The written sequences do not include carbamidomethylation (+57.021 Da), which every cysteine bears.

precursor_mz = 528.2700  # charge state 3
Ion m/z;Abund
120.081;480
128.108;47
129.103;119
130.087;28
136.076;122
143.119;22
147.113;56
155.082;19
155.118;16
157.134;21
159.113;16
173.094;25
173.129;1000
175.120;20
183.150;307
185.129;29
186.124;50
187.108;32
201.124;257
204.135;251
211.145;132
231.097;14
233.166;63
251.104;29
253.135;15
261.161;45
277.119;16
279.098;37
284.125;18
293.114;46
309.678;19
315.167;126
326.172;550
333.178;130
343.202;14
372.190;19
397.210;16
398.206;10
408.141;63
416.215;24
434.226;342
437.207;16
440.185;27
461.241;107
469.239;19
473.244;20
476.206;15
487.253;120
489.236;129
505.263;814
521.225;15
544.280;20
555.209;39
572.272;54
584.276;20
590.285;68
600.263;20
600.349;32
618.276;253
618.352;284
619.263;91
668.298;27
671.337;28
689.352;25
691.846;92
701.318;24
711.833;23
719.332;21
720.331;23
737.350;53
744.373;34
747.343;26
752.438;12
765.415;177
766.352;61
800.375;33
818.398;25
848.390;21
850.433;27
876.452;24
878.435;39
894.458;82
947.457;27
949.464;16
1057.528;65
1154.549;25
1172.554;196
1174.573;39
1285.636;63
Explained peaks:
m/z 147.113: y1 +K
m/z 204.135: y2 +G
m/z 333.178: y3 +E
m/z 434.226: y4 +T
m/z 505.263: y5 +A
m/z 253.135: y5++
m/z 618.352: y6 +L
m/z 309.678: y6++
m/z 765.415: y7 +F
m/z 894.458: y8 +E
m/z 1057.528: y9 +Y
m/z 1172.554: y10 +D
m/z 1285.636: y11 +L
m/z 691.846: y12++ +P
m/z 201.124: b2 +TV
m/z 689.352: b6
m/z 818.398: b7 +E
m/z 129.103: y1-H2O
m/z 130.087: y1-NH3
m/z 186.124: y2-H2O
m/z 187.108: y2-NH3
m/z 315.167: y3-H2O
m/z 416.215: y4-H2O
m/z 487.253: y5-H2O
m/z 876.452: y8-H2O
m/z 1154.549: y10-H2O
m/z 671.337: b6-H2O
m/z 947.457: b8-H2O
m/z 173.129: a2
m/z 155.082: int. AT-H2O
m/z 157.134: int. LA-CO
m/z 173.094: int. AT
m/z 183.150: int. PL-CO
m/z 185.129: int. LA
m/z 211.145: int. PL
m/z 231.097: int. TE
m/z 233.166: int. FL-CO
m/z 251.104: int. DY-CO
m/z 261.161: int. FL
m/z 277.119: int. EF
m/z 279.098: int. DY
m/z 293.114: int. YE
m/z 326.172: int. PLD
m/z 408.141: int. DYE
m/z 440.185: int. YEF
m/z 461.241: int. EFLA
m/z 489.236: int. PLDY
m/z 521.225: int. LDYE
m/z 555.209: int. DYEF
m/z 618.276: int. PLDYE
m/z 120.081: imm. F
m/z 136.076: imm. Y
Peptide call: TVPLDYEFLATEGK (99%)
Formula: C73H111N15O24; Theoretical neutral mass: 1581.7926 Da; Precursor error: -2.8 ppm; Share of listed intensity explained: 87%; Cleavages seen: 12 of 13; Taxon: Homo sapiens; Measured neutral mass: 1581.788 Da

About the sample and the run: The material is from Homo sapiens. Frag. method: HCD.